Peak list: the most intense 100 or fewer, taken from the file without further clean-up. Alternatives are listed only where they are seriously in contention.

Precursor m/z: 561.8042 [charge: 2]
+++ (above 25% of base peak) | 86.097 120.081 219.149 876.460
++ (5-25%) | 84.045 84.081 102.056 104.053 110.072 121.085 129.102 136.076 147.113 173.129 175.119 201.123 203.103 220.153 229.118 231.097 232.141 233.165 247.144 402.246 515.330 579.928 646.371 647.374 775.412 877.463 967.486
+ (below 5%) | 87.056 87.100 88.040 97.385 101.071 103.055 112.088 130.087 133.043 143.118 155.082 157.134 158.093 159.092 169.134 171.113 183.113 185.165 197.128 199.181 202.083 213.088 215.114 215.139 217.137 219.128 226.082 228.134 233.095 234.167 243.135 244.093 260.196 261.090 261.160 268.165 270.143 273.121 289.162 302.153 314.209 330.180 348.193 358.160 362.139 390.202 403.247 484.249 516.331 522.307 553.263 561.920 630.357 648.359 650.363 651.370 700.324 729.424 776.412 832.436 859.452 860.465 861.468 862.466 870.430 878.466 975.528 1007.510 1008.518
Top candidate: FVTEMLGIGR
Conf.: high, 99%
PTMs: none
Theoretical neutral mass: 1121.5903 Da
Precursor mass error: +3.1 ppm
Intensity explained: 74%
Precursor neutral mass: 1121.594 Da
Order not fixed by the main ion series: G7-I8
Peak assignments:
y1	175.119
y2	232.141
y4	402.246
y5	515.330
y6	646.371
y7	775.412
y8	876.460
y9	975.528
b2	247.144
b3	348.193
y1-17	158.093
y2-17	215.114
b3-18	330.180
a2	219.149
LG-28 internal	143.118
LG internal	171.113
VT-28 internal	173.129
VT-18 internal	183.113
VT internal	201.123
TE-28 internal	203.103
TE-18 internal	213.088
GIG internal	228.134
TE internal	231.097
EM-28 internal	233.095
EM internal	261.090
MLG internal	302.153
TEM internal	362.139
immonium E-18	84.045
immonium L/I	86.097
immonium E	102.056
immonium M	104.053
immonium R-17	112.088
immonium F	120.081
immonium L/I+i	87.100
immonium F+i	121.085
a2+i	220.153
y4+i	403.247
y5+i	516.331
y6+i	647.374
y7+i	776.412
y8+i	877.463
y8+2i	878.466

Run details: The digesting enzyme was trypsin. Fragmented by HCD.